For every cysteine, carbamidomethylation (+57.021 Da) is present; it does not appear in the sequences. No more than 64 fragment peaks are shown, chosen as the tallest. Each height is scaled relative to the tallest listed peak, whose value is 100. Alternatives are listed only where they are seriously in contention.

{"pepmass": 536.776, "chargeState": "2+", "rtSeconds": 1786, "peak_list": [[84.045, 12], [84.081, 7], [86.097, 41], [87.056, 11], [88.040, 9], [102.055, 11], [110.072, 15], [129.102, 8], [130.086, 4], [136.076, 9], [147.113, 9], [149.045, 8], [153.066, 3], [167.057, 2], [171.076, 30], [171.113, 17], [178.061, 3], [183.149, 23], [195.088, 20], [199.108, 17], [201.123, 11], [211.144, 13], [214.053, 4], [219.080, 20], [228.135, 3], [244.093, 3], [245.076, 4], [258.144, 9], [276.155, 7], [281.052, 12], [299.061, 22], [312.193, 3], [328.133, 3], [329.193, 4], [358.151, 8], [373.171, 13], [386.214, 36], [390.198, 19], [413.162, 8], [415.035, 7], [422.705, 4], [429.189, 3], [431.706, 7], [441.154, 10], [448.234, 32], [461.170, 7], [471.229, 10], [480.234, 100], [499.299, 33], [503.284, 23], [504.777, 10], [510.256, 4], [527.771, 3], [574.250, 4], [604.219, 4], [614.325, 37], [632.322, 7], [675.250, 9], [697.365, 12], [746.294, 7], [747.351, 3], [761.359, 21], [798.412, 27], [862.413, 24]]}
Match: LPTM(ox)DIGGPR, probability 99%
Modifications: oxidation on M4; Molecular formula: C45H77N13O15S; Explained intensity: 58%; Bond coverage: 7 of 9; Measured neutral mass: 1071.537 Da
What each peak is: imm. L/I at 86.097; imm. D at 88.040; internal-IG at 171.113; a2 at 183.149; internal-PT at 199.108; b2 at 211.144; internal-IGG at 228.135; b3 at 312.193; y3 at 329.193; y4 at 386.214; y8-18^2 at 422.705; y8^2 at 431.706; y9-64^2 at 448.234; internal-PTM(ox)D at 461.170; y9-18^2 at 471.229; y9^2 at 480.234; y5 at 499.299; parent-64^2 at 504.777; b5-64 at 510.256; parent-18^2 at 527.771; b5 at 574.250; y6 at 614.325; y7-64 at 697.365; y7 at 761.359; y8-64 at 798.412; y8 at 862.413

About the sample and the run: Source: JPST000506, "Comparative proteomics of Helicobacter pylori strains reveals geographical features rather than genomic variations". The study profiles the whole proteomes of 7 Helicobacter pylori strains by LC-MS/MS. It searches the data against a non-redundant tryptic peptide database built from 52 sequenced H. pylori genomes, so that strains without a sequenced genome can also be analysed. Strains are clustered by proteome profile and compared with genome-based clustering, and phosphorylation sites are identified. Proteins were subjected to digestion with trypsin.